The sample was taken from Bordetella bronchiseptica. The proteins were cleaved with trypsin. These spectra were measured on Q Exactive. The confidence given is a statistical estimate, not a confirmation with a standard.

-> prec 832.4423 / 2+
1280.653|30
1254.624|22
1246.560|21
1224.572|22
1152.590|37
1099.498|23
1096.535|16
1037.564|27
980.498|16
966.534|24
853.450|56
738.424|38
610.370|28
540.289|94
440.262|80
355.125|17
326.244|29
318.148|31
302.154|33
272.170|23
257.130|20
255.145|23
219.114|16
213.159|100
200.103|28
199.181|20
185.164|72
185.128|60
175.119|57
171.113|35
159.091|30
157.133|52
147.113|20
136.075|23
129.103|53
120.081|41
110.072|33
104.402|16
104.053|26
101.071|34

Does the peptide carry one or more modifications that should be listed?
Modifications to report: none.

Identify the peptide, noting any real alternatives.
ALAQQDAIDQGLPAPR, probability 99%

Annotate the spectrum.
440.262: y4
185.128: b2
175.119: y1
853.450: y8
157.133: a2
738.424: y7
1152.590: y11
101.071: imm Q
1280.653: y12
610.370: y6
1037.564: y10
966.534: y9
255.145: y2-NH3
272.170: y2
Apparently also in the isolation window: VAM[+15.9949]VFGQMNEPPGNR (2+, m/z 831.89): b2 171.113, b3 318.148, y5 540.289, y10 1099.498, y11 1246.560